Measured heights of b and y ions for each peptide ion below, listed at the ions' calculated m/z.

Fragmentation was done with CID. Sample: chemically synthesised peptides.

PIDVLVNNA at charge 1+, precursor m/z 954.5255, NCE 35
m/z 318.141 intensidad 4.00 [y3]
m/z 326.171 intensidad 25.00 [b3]
m/z 417.209 intensidad 1.00 [y4]
m/z 425.239 intensidad 22.00 [b4]
m/z 530.293 intensidad 13.00 [y5]
m/z 538.324 intensidad 54.00 [b5]
m/z 629.362 intensidad 14.00 [y6]
m/z 637.392 intensidad 100.00 [b6]
m/z 744.389 intensidad 5.00 [y7]
m/z 751.435 intensidad 36.01 [b7]
m/z 857.473 intensidad 2.00 [y8]
m/z 865.478 intensidad 54.98 [b8]

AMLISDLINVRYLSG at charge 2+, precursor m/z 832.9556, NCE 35
m/z 276.155 intensidad 2.00 [y3]
m/z 316.169 intensidad 3.00 [b3]
m/z 429.253 intensidad 6.00 [b4]
m/z 439.219 intensidad 7.00 [y4]
m/z 516.285 intensidad 3.00 [b5]
m/z 595.320 intensidad 68.02 [y5]
m/z 613.850 intensidad 11.00 [b11^2]
m/z 631.312 intensidad 7.00 [b6]
m/z 675.375 intensidad 4.00 [y12^2]
m/z 694.388 intensidad 13.00 [y6]
m/z 695.382 intensidad 98.00 [b12^2]
m/z 731.917 intensidad 5.00 [y13^2]
m/z 744.396 intensidad 35.01 [b7]
m/z 751.924 intensidad 100.00 [b13^2]
m/z 795.440 intensidad 83.98 [b14^2]
m/z 797.437 intensidad 5.00 [y14^2]
m/z 808.431 intensidad 37.01 [y7]
m/z 857.480 intensidad 16.00 [b8]
m/z 921.515 intensidad 16.00 [y8]
m/z 971.523 intensidad 8.00 [b9]
m/z 1034.599 intensidad 5.00 [y9]
m/z 1070.591 intensidad 41.99 [b10]
m/z 1149.626 intensidad 2.00 [y10]
m/z 1226.693 intensidad 24.00 [b11]
m/z 1236.658 intensidad 13.00 [y11]
m/z 1349.742 intensidad 3.00 [y12]
m/z 1389.756 intensidad 12.00 [b12]
m/z 1462.826 intensidad 1.00 [y13]
m/z 1502.840 intensidad 2.00 [b13]

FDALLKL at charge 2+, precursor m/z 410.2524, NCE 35
m/z 132.102 intensidad 11.00 [y1]
m/z 243.686 intensidad 2.00 [y4^2]
m/z 260.197 intensidad 18.01 [y2]
m/z 263.103 intensidad 58.01 [b2]
m/z 334.140 intensidad 20.00 [b3]
m/z 344.705 intensidad 7.00 [b6^2]
m/z 373.281 intensidad 33.01 [y3]
m/z 447.224 intensidad 13.00 [b4]
m/z 486.365 intensidad 21.00 [y4]
m/z 557.402 intensidad 100.00 [y5]
m/z 560.308 intensidad 26.00 [b5]
m/z 672.429 intensidad 14.00 [y6]
m/z 688.403 intensidad 20.00 [b6]

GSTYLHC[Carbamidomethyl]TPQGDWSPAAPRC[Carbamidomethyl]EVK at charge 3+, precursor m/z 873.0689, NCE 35
m/z 246.108 intensidad 2.00 [b3]
m/z 346.181 intensidad 2.00 [y5^2]
m/z 375.224 intensidad 1.00 [y3]
m/z 394.708 intensidad 3.00 [y6^2]
m/z 409.172 intensidad 3.00 [b4]
m/z 430.226 intensidad 4.00 [y7^2]
m/z 460.700 intensidad 1.00 [b8^2]
m/z 465.745 intensidad 2.00 [y8^2]
m/z 514.271 intensidad 49.00 [y9^2]
m/z 522.256 intensidad 3.00 [b5]
m/z 535.254 intensidad 3.00 [y4]
m/z 557.787 intensidad 18.99 [y10^2]
m/z 573.256 intensidad 1.00 [b10^2]
m/z 601.767 intensidad 2.00 [b11^2]
m/z 650.827 intensidad 72.02 [y11^2]
m/z 659.315 intensidad 31.01 [b6]
m/z 691.356 intensidad 6.00 [y5]
m/z 708.340 intensidad 5.00 [y12^2]
m/z 736.851 intensidad 18.01 [y13^2]
m/z 752.320 intensidad 9.00 [b13^2]
m/z 788.408 intensidad 45.00 [y6]
m/z 795.836 intensidad 25.00 [b14^2]
m/z 800.880 intensidad 5.00 [y14^2]
m/z 819.345 intensidad 31.01 [b7]
m/z 844.362 intensidad 8.00 [b15^2]
m/z 849.407 intensidad 68.02 [y15^2]
m/z 859.445 intensidad 20.00 [y7]
m/z 899.931 intensidad 18.01 [y16^2]
m/z 915.399 intensidad 5.00 [b17^2]
m/z 920.393 intensidad 22.00 [b8]
m/z 930.483 intensidad 8.00 [y8]
m/z 963.926 intensidad 2.00 [b18^2]
m/z 979.946 intensidad 64.99 [y17^2]
m/z 1017.446 intensidad 2.00 [b9]
m/z 1027.535 intensidad 77.98 [y9]
m/z 1041.976 intensidad 4.00 [b19^2]
m/z 1048.475 intensidad 100.00 [y18^2]
m/z 1105.017 intensidad 21.00 [y19^2]
m/z 1114.567 intensidad 21.00 [y10]
m/z 1145.504 intensidad 7.00 [b10]
m/z 1186.549 intensidad 64.01 [y20^2]
m/z 1202.526 intensidad 2.00 [b11]
m/z 1236.047 intensidad 23.00 [b22^2]
m/z 1237.073 intensidad 16.00 [y21^2]
m/z 1300.647 intensidad 15.00 [y11]
m/z 1317.553 intensidad 34.01 [b12]
m/z 1472.695 intensidad 2.00 [y13]
m/z 1503.632 intensidad 6.00 [b13]
m/z 1590.664 intensidad 7.00 [b14]
m/z 1829.791 intensidad 2.00 [b17]

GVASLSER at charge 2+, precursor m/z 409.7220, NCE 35
m/z 157.097 intensidad 30.00 [b2]
m/z 175.119 intensidad 3.00 [y1]
m/z 228.134 intensidad 17.00 [b3]
m/z 304.162 intensidad 7.00 [y2]
m/z 315.166 intensidad 12.00 [b4]
m/z 331.677 intensidad 26.00 [y6^2]
m/z 381.211 intensidad 2.00 [y7^2]
m/z 391.194 intensidad 60.99 [y3]
m/z 428.250 intensidad 21.00 [b5]
m/z 504.278 intensidad 22.00 [y4]
m/z 515.282 intensidad 5.00 [b6]
m/z 591.310 intensidad 45.00 [y5]
m/z 644.325 intensidad 5.00 [b7]
m/z 662.347 intensidad 100.00 [y6]

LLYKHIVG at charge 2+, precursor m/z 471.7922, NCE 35
m/z 175.108 intensidad 12.00 [y2]
m/z 213.129 intensidad 3.00 [y4^2]
m/z 227.175 intensidad 26.00 [b2]
m/z 288.192 intensidad 2.00 [y3]
m/z 328.200 intensidad 1.00 [b5^2]
m/z 358.708 intensidad 17.00 [y6^2]
m/z 384.742 intensidad 24.00 [b6^2]
m/z 390.239 intensidad 3.00 [b3]
m/z 415.250 intensidad 17.00 [y7^2]
m/z 425.251 intensidad 6.00 [y4]
m/z 434.276 intensidad 100.00 [b7^2]
m/z 518.334 intensidad 1.00 [b4]
m/z 553.346 intensidad 10.00 [y5]
m/z 655.393 intensidad 11.00 [b5]
m/z 716.409 intensidad 70.02 [y6]
m/z 768.477 intensidad 41.99 [b6]
m/z 829.493 intensidad 5.00 [y7]

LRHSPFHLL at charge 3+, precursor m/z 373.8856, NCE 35
m/z 132.102 intensidad 10.00 [y1]
m/z 204.129 intensidad 5.00 [b3^2]
m/z 245.186 intensidad 15.00 [y2]
m/z 247.645 intensidad 30.00 [b4^2]
m/z 270.192 intensidad 3.00 [b2]
m/z 296.172 intensidad 1.00 [b5^2]
m/z 313.687 intensidad 29.00 [y5^2]
m/z 357.203 intensidad 30.00 [y6^2]
m/z 382.245 intensidad 2.00 [y3]
m/z 407.251 intensidad 23.00 [b3]
m/z 425.732 intensidad 3.00 [y7^2]
m/z 438.235 intensidad 100.00 [b7^2]
m/z 494.283 intensidad 58.01 [b4]
m/z 503.783 intensidad 36.01 [y8^2]
m/z 529.313 intensidad 5.00 [y4]
m/z 626.366 intensidad 20.00 [y5]
m/z 713.398 intensidad 2.00 [y6]
m/z 738.405 intensidad 2.00 [b6]